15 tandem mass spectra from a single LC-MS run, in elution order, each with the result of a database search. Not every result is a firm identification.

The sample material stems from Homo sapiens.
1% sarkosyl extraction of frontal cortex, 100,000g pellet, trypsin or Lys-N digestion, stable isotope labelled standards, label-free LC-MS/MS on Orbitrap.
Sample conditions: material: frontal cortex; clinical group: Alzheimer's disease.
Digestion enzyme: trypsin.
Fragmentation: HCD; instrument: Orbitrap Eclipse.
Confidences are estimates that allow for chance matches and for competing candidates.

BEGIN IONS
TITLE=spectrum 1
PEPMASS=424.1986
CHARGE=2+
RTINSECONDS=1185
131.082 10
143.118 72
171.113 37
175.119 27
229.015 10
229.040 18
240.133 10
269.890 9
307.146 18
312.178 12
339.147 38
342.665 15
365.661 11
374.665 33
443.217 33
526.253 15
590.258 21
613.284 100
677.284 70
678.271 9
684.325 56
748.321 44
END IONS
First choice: VASM[Oxidation]MHR, probability 95%
Molecular formula: C33H58N12O10S2 | Intensity explained: 92%
Annotation: 613.28 = y5-CH4SO, 143.12 = a2, 677.28 = y5, 684.33 = y6-CH4SO, 748.32 = y6, 339.15 = y5 2+, 171.11 = b2, 374.67 = y6 2+, 443.22 = y3, 175.12 = y1, 590.26 = y4, 307.15 = y5-CH4SO 2+, 526.25 = y4-CH4SO, 342.67 = y6-CH4SO 2+, 312.18 = y2, 365.66 = y6-H2O 2+, 240.13 = b3-H2O

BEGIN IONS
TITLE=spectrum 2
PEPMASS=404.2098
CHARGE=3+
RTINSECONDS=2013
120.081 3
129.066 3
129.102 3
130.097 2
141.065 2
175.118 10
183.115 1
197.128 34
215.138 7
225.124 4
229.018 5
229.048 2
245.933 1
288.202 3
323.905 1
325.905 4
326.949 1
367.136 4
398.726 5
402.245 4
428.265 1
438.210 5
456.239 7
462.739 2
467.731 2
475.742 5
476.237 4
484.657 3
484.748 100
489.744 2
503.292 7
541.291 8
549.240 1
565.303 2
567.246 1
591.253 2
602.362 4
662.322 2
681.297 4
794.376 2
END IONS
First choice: ELGDH[Carbamidomethyl]VTNLR, probability 75%
Annotation: 484.75 = y8 2+, 175.12 = y1, 541.29 = y9 2+, 456.24 = y7 2+, 215.14 = a2, 503.29 = y4, 475.74 = y8-H2O 2+, 398.73 = y6 2+, 602.36 = y5, 476.24 = y8-NH3 2+, 367.14 = internal GDH[Carbamidomethyl], 225.12 = b2-H2O, 402.25 = y3, 288.20 = y2, 591.25 = b5-H2O

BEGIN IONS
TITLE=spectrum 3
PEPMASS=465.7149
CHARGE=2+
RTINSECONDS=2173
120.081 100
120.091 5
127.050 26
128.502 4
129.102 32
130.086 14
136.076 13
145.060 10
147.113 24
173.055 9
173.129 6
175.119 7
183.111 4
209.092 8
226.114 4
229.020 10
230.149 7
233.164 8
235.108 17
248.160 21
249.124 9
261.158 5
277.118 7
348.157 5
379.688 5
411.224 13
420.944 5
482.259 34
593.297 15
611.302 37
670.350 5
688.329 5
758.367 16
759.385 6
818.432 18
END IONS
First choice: GDFEAYTK, probability 99%
Molecular formula: C42H59N9O15 | Intensity explained: 74%
Annotation: 120.08 = immonium F, 611.30 = y5, 482.26 = y4, 129.10 = y1-H2O, 147.11 = y1, 248.16 = y2, 235.11 = internal AY, 758.37 = y6, 593.30 = y5-H2O, 130.09 = y1-NH3, 411.22 = y3, 136.08 = immonium Y, 145.06 = a2, 249.12 = internal FE-CO, 173.06 = b2, 277.12 = internal FE, 230.15 = y2-H2O, 379.69 = y6 2+

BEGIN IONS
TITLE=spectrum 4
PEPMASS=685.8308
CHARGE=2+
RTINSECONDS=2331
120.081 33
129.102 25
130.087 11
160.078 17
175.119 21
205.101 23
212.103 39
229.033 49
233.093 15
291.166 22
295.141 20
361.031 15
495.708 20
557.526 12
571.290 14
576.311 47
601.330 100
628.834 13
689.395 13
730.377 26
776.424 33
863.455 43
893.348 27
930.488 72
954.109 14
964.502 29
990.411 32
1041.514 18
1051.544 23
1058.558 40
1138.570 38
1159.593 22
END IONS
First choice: MTSSTSSIGGISSR, probability 99%
Molecular formula: C53H95N17O23S | Intensity explained: 31%
Annotation: 576.31 = y6, 863.46 = y9, 1138.57 = y12, 776.42 = y8, 964.50 = y10, 1051.54 = y11, 205.10 = a2, 175.12 = y1, 233.09 = b2, 689.40 = y7

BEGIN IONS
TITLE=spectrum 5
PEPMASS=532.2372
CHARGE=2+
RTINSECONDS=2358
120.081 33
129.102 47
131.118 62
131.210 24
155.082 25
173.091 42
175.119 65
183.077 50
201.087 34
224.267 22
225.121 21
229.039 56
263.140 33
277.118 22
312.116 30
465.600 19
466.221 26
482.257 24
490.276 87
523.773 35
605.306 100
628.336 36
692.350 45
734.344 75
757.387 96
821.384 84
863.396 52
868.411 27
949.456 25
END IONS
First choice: EAEEDARPF, probability 99%
Molecular formula: C45H66N12O18 | Intensity explained: 41%
Annotation: 605.31 = y5, 490.28 = y4, 734.34 = y6, 863.40 = y7, 183.08 = b2-H2O, 173.09 = a2, 201.09 = b2, 120.08 = immonium F, 263.14 = y2, 312.12 = b3-H2O

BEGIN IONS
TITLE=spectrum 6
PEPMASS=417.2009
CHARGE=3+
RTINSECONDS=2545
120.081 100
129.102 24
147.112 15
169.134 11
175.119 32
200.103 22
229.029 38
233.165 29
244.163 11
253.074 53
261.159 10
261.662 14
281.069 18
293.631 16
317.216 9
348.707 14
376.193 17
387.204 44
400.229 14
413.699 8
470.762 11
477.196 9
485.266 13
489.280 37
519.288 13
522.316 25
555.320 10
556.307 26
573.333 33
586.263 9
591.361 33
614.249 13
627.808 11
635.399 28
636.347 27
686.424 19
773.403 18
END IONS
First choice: C[Pyro-carbamidomethyl]HPVHFLNSR, probability 75%
Annotation: 120.08 = immonium F, 253.07 = a2, 387.20 = y6 2+, 489.28 = y4, 175.12 = y1, 233.17 = internal FL-CO, 636.35 = y5, 281.07 = b2, 773.40 = y6, 376.19 = y3, 485.27 = y8 2+, 614.25 = b5, 261.16 = internal FL, 477.20 = b4

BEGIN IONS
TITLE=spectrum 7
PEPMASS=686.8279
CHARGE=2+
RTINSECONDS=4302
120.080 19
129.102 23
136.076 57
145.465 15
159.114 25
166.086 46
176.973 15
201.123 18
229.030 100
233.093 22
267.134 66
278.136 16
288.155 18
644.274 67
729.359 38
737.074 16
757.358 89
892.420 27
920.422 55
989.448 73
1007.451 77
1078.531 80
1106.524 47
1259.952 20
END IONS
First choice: RDGSGGGGIYSVTF, probability 90%
Molecular formula: C59H89N17O21 | Intensity explained: 75%
Annotation: 757.36 = b9, 1078.53 = a12, 1007.45 = b11, 989.45 = b11-H2O, 644.27 = b8, 267.13 = y2, 136.08 = immonium Y, 920.42 = b10, 1106.52 = b12, 166.09 = y1, 729.36 = a9, 892.42 = a10, 120.08 = immonium F, 201.12 = internal VT, 288.16 = internal SVT

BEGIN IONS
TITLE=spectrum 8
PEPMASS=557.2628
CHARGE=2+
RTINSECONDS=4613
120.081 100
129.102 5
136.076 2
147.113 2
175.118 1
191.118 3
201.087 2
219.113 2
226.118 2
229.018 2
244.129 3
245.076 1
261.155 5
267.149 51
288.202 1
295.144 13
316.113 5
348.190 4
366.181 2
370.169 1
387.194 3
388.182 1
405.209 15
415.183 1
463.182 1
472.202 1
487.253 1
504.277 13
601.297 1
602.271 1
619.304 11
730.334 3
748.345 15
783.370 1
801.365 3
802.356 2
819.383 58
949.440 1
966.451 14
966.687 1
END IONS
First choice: FFAEDVGSNK, probability 99%
Molecular formula: C50H72N12O17 | Intensity explained: 96%
Annotation: 120.08 = immonium F, 819.38 = y8, 267.15 = a2, 748.35 = y7, 405.21 = y4, 966.45 = y9, 295.14 = b2, 504.28 = y5, 619.30 = y6, 261.16 = y2, 129.10 = y1-H2O, 316.11 = internal AED, 348.19 = y3, 730.33 = y7-H2O, 801.37 = y8-H2O, 387.19 = y4-H2O, 191.12 = internal FA-CO, 244.13 = y2-NH3, 366.18 = b3, 147.11 = y1, 219.11 = internal FA, 802.36 = y8-NH3, 201.09 = internal AE, 245.08 = internal ED, 487.25 = y5-NH3, 415.18 = internal AEDV, 463.18 = internal FAED, 601.30 = y6-H2O, 388.18 = y4-NH3, 602.27 = y6-NH3

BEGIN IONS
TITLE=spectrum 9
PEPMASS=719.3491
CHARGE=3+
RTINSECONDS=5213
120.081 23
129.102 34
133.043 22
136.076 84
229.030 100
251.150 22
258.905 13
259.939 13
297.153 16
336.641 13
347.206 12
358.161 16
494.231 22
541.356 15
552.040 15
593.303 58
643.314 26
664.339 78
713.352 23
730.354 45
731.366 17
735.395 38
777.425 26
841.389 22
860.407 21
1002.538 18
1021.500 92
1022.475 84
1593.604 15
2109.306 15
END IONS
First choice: HENIVALEDIYESPNHLY, probability 90%
Molecular formula: C97H142N24O32 | Intensity explained: 62%
Annotation: 1021.50 = b9, 136.08 = immonium Y, 1022.48 = y8, 664.34 = b6, 593.30 = b5, 730.35 = y6, 777.43 = b7, 643.31 = y5, 713.35 = precursor-H2O 3+, 841.39 = y7-H2O, 494.23 = b4, 251.15 = internal HL, 297.15 = b5 2+, 358.16 = internal LED

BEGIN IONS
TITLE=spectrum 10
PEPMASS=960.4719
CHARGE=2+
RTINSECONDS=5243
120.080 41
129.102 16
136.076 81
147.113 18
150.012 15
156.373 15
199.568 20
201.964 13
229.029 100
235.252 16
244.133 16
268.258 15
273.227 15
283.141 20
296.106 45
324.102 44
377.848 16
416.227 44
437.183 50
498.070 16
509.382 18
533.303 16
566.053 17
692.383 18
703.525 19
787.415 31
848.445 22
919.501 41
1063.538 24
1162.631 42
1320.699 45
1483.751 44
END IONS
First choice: C[Carbamidomethyl]YLYGTGSVAGVYLPGSR, probability 90%
Molecular formula: C86H130N22O26S | Intensity explained: 48%
Annotation: 136.08 = immonium Y, 437.18 = b3, 296.11 = a2, 1320.70 = y14, 1483.75 = y15, 324.10 = b2, 416.23 = y4, 1162.63 = y12, 919.50 = y9, 692.38 = y6

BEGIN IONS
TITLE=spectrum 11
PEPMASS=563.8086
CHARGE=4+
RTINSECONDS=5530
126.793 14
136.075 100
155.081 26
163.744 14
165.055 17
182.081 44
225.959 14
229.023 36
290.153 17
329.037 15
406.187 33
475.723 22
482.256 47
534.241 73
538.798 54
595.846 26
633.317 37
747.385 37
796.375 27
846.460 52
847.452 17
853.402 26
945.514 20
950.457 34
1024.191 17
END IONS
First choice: HC[Carbamidomethyl]KPLVDILILPGYVQAC[Carbamidomethyl]R, probability 90%
Molecular formula: C101H166N28O26S2 | Intensity explained: 61%
Annotation: 136.08 = immonium Y, 534.24 = y4, 538.80 = b9 2+, 482.26 = b8 2+, 633.32 = y5, 950.46 = y8, 406.19 = y3, 796.38 = y6, 853.40 = y7, 155.08 = internal PG, 475.72 = y8 2+, 945.51 = b8-H2O

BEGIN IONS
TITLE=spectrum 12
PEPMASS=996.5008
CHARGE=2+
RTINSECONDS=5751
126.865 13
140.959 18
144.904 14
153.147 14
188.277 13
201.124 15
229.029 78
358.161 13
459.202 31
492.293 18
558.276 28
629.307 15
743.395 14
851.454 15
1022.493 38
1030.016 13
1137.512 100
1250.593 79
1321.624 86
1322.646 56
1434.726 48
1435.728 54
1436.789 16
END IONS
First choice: LSEEVLALN[Deamidated]GDQTEGIFR, probability 90%
Molecular formula: C86H138N22O32 | Intensity explained: 65%
Annotation: 1137.51 = y10, 1321.62 = y12, 1250.59 = y11, 1435.73 = y13 isotope, 1434.73 = y13, 1022.49 = y9, 459.20 = b4, 558.28 = b5, 492.29 = y4, 201.12 = b2, 358.16 = internal EEV

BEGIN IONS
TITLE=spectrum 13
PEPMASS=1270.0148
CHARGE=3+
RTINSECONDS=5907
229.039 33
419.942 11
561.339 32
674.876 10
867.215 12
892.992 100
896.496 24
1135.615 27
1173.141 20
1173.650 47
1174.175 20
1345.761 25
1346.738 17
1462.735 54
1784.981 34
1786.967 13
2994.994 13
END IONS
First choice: SLWEHQQLLQAQPPPGLVPPSSAPLPAAPATAPAAAAR via the M+1 peak, probability 60%
Annotation: 892.99 = y20 2+, 1462.74 = b12, 1173.65 = y26 2+ isotope, 1784.98 = y20, 561.34 = internal PPPGLV, 1135.62 = y13, 1345.76 = y15, 896.50 = y10, 1173.14 = y26 2+

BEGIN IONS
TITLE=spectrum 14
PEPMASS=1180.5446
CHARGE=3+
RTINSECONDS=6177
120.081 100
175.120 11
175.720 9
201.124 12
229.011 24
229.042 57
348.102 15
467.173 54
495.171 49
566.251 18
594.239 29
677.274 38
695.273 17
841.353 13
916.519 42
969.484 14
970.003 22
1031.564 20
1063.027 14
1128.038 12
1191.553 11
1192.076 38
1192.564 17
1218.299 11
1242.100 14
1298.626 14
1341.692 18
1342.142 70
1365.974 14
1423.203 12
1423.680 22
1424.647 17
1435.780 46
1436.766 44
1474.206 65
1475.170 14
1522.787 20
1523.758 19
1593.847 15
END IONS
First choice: C[Pyro-carbamidomethyl]FGFVTYSNVEEADAAMAASPHAVDGNTVELKR, probability 40%
Annotation: 120.08 = immonium F, 467.17 = a4, 495.17 = b4, 1435.78 = y13, 916.52 = y8, 677.27 = b6-H2O, 594.24 = b5, 1031.56 = y9, 1522.79 = y14, 695.27 = b6, 348.10 = b3, 1593.85 = y15, 969.48 = y19 2+, 201.12 = internal VT, 1191.55 = y23 2+, 175.12 = y1

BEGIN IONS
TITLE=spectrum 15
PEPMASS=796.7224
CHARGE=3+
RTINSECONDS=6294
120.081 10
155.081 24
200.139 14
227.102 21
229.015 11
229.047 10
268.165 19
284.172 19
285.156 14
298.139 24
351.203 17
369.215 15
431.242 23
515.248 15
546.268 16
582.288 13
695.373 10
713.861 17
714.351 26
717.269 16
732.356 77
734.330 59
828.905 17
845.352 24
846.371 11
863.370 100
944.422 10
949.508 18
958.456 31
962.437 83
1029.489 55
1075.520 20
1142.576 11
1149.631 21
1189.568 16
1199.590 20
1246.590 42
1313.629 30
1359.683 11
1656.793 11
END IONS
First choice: PGLTSFEPEALGNLVEGMDFHK, probability 99%
Molecular formula: C107H162N26O34S | Intensity explained: 86%
Annotation: 863.37 = y7, 962.44 = y8, 732.36 = b7, 734.33 = y6, 1029.49 = b10, 1246.59 = y11, 958.46 = b9, 1313.63 = b13, 714.35 = b7-H2O, 845.35 = y7-H2O, 155.08 = b2, 298.14 = internal PEA, 431.24 = y3, 227.10 = internal EP, 1075.52 = y9, 1199.59 = b12, 284.17 = y2, 268.17 = b3, 351.20 = b4-H2O, 828.91 = y15 2+, 1189.57 = y10, 546.27 = y4, 369.22 = b4, 285.16 = internal LGN, 582.29 = internal PEALGN, 1656.79 = y15, 1142.58 = b11, 1359.68 = y12, 944.42 = y8-H2O, 120.08 = immonium F